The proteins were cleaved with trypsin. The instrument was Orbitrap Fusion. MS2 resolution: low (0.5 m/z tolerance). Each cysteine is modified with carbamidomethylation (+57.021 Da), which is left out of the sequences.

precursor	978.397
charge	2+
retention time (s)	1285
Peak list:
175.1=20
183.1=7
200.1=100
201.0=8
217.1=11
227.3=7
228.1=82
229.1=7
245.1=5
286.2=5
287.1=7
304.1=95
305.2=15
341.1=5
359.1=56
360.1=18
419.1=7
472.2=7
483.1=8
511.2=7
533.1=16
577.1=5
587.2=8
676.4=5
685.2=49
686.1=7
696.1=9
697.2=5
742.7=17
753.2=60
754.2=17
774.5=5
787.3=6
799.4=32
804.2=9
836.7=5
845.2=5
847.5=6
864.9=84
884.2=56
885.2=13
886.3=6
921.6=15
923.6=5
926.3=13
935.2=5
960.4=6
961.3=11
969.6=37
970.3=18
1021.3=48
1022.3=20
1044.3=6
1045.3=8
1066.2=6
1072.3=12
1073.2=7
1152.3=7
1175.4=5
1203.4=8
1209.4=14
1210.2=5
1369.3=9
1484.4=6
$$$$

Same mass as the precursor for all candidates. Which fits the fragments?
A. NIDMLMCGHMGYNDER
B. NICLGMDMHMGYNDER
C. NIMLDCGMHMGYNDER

Option C: NIMLDCGMHMGYNDER. Matching the b and y ions to the spectrum gives 18 for A, 18 for B and 27 for C.

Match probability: 0.99
Assigned peaks: y(1) at 175.1 | a(2) at 200.1 | b(2) at 228.1 | y(2)-H2O at 286.2 | y(2)-NH3 at 287.1 | y(2) at 304.1 | b(3)-H2O at 341.1 | b(3) at 359.1 | b(3)+i at 360.1 | y(3) at 419.1 | b(4) at 472.2 | y(8)^2 at 511.2 | y(4) at 533.1 | b(5) at 587.2 | y(11)^2 at 685.2 | y(5) at 696.1 | y(5)+i at 697.2 | y(12)^2 at 742.7 | y(6) at 753.2 | y(6)+i at 754.2 | b(7)-NH3 at 787.3 | y(13)^2 at 799.4 | b(7) at 804.2 | y(14)^2 at 864.9 | y(7) at 884.2 | y(7)+i at 885.2 | y(15)^2 at 921.6 | b(8) at 935.2 | precursor-H2O^2 at 969.6 | precursor-NH3^2 at 970.3 | y(8) at 1021.3 | y(8)+i at 1022.3 | a(9) at 1044.3 | b(9) at 1072.3 | b(9)+i at 1073.2 | y(9) at 1152.3 | a(10) at 1175.4 | b(10) at 1203.4 | y(10) at 1209.4 | y(10)+i at 1210.2 | y(11) at 1369.3 | y(12) at 1484.4